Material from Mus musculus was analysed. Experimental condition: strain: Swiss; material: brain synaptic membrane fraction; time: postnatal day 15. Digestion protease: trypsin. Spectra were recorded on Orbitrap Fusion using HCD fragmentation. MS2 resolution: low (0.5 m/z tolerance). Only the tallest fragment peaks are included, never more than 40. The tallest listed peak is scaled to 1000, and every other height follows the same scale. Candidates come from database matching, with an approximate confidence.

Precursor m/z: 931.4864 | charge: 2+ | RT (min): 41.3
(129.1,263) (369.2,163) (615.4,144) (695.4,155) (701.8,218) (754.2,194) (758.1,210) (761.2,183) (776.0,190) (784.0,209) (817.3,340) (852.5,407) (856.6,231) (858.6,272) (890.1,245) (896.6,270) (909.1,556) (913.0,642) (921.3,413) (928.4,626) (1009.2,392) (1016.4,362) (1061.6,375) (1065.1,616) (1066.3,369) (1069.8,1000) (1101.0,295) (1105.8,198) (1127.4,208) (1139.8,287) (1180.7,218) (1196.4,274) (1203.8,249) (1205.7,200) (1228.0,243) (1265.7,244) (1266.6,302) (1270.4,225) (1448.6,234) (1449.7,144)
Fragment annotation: {"856.6": "y7+", "1203.8": "y10+ +FSL", "1448.6": "y13+ +SSA", "817.3": "y15++ +AL", "852.5": "y16++ +A", "858.6": "b17++", "129.1": "y1-H2O+", "1449.7": "y13+ isotope"}
Best match: GTAALSSAFSLHEKDLSK (prob. 90%)
Modified residues: none; Molecular formula: C81H132N22O28; Calculated monoisotopic mass: 1860.9581 Da; Precursor error: +0.1 ppm; Intensity explained: 17%; Bond coverage: 6 of 17; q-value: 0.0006; Protein's organism: Mus musculus; Neutral mass: 1860.958 Da; Order not fixed by the main ion series: G1-T2, A4-L5, S6-A8, F9-L11, H12-S17